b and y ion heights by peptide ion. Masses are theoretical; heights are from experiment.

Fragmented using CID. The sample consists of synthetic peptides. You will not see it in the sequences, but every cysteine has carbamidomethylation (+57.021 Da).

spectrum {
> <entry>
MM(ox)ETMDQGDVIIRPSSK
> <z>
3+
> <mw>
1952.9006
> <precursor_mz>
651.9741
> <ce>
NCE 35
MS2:
'279.083' '90' <b2>
'344.211' '30' <y6^2>
'400.753' '30' <y7^2>
'408.126' '50' <b3>
'418.230' '60' <y4>
'450.287' '90' <y8^2>
'507.801' '10' <y9^2>
'509.173' '40' <b4>
'536.311' '60' <y10^2>
'574.331' '70' <y5>
'600.341' '110' <y11^2>
'640.214' '90' <b5>
'657.854' '20' <y12^2>
'687.415' '80' <y6>
'723.375' '100' <y13^2>
'755.241' '40' <b6>
'768.846' '20' <b13^2>
'773.898' '370' <y14^2>
'800.499' '50' <y7>
'838.420' '1000' <y15^2>
'883.299' '10' <b7>
'899.567' '30' <y8>
'904.405' '10' <b16^2>
'911.937' '220' <y16^2>
'1055.348' '50' <b9>
'1071.616' '10' <y10>
'1154.416' '20' <b10>
}

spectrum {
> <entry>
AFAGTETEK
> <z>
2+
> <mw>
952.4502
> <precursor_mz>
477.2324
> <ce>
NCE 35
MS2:
'219.113' '420' <b2>
'290.150' '130' <b3>
'347.171' '30' <b4>
'368.180' '30' <y7^2>
'377.203' '110' <y3>
'441.714' '80' <y8^2>
'448.219' '30' <b5>
'506.246' '30' <y4>
'607.293' '50' <y5>
'664.315' '350' <y6>
'735.352' '1000' <y7>
'807.352' '20' <b8>
}

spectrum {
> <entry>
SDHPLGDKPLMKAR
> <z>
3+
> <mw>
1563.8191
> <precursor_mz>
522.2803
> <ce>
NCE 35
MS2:
'175.119' '27' <y1>
'187.629' '27' <y3^2>
'246.156' '41' <y2>
'304.145' '27' <b6^2>
'340.125' '137' <b3>
'358.218' '260' <y6^2>
'374.251' '27' <y3>
'422.265' '438' <y7^2>
'437.178' '41' <b4>
'474.233' '27' <b9^2>
'479.779' '27' <y8^2>
'505.292' '164' <y4>
'508.289' '96' <y9^2>
'550.262' '27' <b5>
'564.832' '82' <y10^2>
'596.295' '27' <b11^2>
'607.283' '14' <b6>
'613.358' '1000' <y11^2>
'618.376' '55' <y5>
'660.342' '68' <b12^2>
'681.887' '27' <y12^2>
'695.861' '41' <b13^2>
'715.428' '192' <y6>
'722.310' '164' <b7>
'739.401' '27' <y13^2>
'843.523' '27' <y7>
'850.405' '41' <b8>
}

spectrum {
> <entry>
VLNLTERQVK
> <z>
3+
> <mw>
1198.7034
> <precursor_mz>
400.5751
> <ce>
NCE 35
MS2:
'213.160' '90' <b2>
'380.719' '10' <y6^2>
'437.261' '30' <y7^2>
'494.283' '1000' <y8^2>
'550.825' '380' <y9^2>
}

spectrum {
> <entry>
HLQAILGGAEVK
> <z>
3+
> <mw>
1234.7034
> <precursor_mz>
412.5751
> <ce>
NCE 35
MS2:
'225.627' '10' <b4^2>
'246.181' '30' <y2>
'252.145' '20' <y5^2>
'280.656' '220' <y6^2>
'282.169' '460' <b5^2>
'337.198' '630' <y7^2>
'338.711' '660' <b6^2>
'367.221' '500' <b7^2>
'375.224' '20' <y3>
'379.209' '20' <b3>
'393.740' '130' <y8^2>
'395.732' '80' <b8^2>
'431.251' '30' <b9^2>
'446.261' '60' <y4>
'450.246' '310' <b4>
'495.772' '30' <b10^2>
'503.282' '280' <y5>
'545.306' '70' <b11^2>
'560.304' '1000' <y6>
'563.330' '850' <b5>
'673.388' '470' <y7>
'676.414' '100' <b6>
}

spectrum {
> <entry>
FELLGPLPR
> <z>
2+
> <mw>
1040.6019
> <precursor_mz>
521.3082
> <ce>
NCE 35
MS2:
'241.658' '30' <y4^2>
'272.172' '90' <y2>
'277.118' '390' <b2>
'383.253' '80' <y7^2>
'385.256' '20' <y3>
'390.202' '450' <b3>
'447.774' '80' <y8^2>
'482.309' '420' <y4>
'503.286' '640' <b4>
'539.330' '1000' <y5>
'560.308' '190' <b5>
'652.414' '430' <y6>
'657.361' '100' <b6>
'765.498' '520' <y7>
'770.445' '90' <b7>
'894.541' '20' <y8>
}

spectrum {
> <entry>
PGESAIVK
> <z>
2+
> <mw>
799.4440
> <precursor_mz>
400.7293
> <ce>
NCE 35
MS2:
'147.113' '180' <y1>
'155.081' '140' <b2>
'246.181' '150' <y2>
'284.124' '190' <b3>
'359.265' '40' <y3>
'371.156' '100' <b4>
'430.302' '40' <y4>
'442.193' '90' <b5>
'517.334' '240' <y5>
'555.277' '250' <b6>
'646.377' '380' <y6>
'654.346' '160' <b7>
'703.398' '1000' <y7>
}

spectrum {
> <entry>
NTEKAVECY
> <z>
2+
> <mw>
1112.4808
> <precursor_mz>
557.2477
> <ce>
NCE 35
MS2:
'182.081' '180' <y1>
'216.098' '240' <b2>
'272.640' '10' <b5^2>
'342.112' '730' <y2>
'345.140' '60' <b3>
'385.181' '20' <y6^2>
'386.695' '30' <b7^2>
'449.702' '20' <y7^2>
'466.711' '610' <b8^2>
'471.154' '660' <y3>
'473.235' '70' <b4>
'500.226' '140' <y8^2>
'544.273' '110' <b5>
'570.223' '70' <y4>
'641.260' '120' <y5>
'643.341' '1000' <b6>
'769.355' '270' <y6>
'772.384' '820' <b7>
'898.398' '470' <y7>
'932.414' '540' <b8>
'999.445' '10' <y8>
}

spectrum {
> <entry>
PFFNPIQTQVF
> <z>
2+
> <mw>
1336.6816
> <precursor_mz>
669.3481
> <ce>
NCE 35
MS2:
'245.128' '62' <b2>
'265.155' '125' <y2>
'392.197' '156' <b3>
'393.213' '156' <y3>
'494.261' '500' <y4>
'506.240' '656' <b4>
'622.320' '281' <y5>
'716.377' '469' <b6>
'832.456' '625' <y7>
'844.435' '1000' <b7>
'945.483' '156' <b8>
'946.499' '156' <y8>
'1073.542' '437' <b9>
'1172.610' '125' <b10>
}

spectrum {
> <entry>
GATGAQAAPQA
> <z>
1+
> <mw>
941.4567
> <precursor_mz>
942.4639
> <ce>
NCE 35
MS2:
'358.172' '40' <b5>
'486.231' '90' <b6>
'557.268' '130' <b7>
'628.305' '110' <b8>
'725.358' '900' <b9>
'814.405' '20' <y9>
'853.416' '1000' <b10>
'885.442' '40' <y10>
}